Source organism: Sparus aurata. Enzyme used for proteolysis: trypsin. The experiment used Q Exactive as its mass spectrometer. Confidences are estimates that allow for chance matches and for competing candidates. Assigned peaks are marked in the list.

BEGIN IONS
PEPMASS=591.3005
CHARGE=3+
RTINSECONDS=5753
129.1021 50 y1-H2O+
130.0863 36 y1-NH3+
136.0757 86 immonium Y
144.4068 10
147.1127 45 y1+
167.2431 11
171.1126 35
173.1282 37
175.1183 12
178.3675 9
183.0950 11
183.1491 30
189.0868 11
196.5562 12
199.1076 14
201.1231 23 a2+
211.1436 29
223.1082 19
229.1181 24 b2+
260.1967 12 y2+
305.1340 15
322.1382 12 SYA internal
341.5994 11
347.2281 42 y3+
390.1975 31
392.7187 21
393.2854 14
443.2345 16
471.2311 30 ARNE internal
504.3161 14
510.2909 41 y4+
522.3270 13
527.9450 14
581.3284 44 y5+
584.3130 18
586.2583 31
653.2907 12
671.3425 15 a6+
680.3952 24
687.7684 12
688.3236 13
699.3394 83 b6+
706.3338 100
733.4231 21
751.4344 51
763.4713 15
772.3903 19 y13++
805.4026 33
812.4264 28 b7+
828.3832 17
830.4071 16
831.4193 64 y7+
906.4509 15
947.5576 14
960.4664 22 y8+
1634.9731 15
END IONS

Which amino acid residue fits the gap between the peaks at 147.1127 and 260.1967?
Delta = 113.0840; match: leucine or isoleucine (L/I) (residue mass 113.0841).

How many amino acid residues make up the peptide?
It has 15 residues.

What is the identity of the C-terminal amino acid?
It is lysine (K).

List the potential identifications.
IDARNELESYAYSLK, probability 0.99

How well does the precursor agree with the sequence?
Theory gives m/z 591.3002; the error is then +0.5 ppm.

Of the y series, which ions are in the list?
y1, y2, y3, y4, y5, y7, y8 and y13.

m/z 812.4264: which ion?
Peak m/z 812.4264 -> b7+: the first 7 residues (IDARNEL), charge 1+.